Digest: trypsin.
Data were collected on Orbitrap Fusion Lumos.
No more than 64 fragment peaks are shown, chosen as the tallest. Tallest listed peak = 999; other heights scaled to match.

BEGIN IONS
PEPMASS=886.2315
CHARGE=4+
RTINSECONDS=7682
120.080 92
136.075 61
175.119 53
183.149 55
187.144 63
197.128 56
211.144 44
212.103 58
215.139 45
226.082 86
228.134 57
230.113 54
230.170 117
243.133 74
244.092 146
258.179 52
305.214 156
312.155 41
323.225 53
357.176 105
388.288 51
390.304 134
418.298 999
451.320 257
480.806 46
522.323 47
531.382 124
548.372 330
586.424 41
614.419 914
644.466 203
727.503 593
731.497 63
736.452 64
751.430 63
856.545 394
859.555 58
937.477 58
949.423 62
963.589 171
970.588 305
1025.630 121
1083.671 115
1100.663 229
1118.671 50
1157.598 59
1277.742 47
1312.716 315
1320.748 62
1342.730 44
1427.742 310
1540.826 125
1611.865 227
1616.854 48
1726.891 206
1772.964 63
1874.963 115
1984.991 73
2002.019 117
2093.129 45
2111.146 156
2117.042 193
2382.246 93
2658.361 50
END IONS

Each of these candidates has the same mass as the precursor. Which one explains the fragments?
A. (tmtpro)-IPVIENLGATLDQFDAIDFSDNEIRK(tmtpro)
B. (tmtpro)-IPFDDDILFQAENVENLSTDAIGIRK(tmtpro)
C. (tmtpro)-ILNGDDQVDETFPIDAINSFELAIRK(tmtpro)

A
Count of matched b and y ions: 16 for A, 2 for B and 3 for C.

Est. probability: 99%
Peak assignments: {"120.080": "imm. F", "187.144": "int. TL-CO", "197.128": "int. PV", "212.103": "int. GAT-H2O", "215.139": "int. TL", "226.082": "int. EN-H2O", "228.134": "int. NL", "230.113": "int. GAT", "243.133": "int. IE", "244.092": "int. EN", "305.214": "intact tag", "357.176": "int. IEN", "390.304": "a(1)+", "418.298": "b(1)+", "451.320": "y(1)+", "586.424": "a(3)+", "614.419": "b(3)+", "727.503": "b(4)+", "856.545": "b(5)+", "937.477": "y(13)++", "963.589": "y(5)+", "970.588": "b(6)+", "1083.671": "b(7)+", "1312.716": "y(8)+", "1427.742": "y(9)+", "1540.826": "y(10)+", "1611.865": "y(11)+", "1726.891": "y(12)+", "1984.991": "y(14)-NH3+", "2002.019": "y(14)+", "2117.042": "y(15)+"}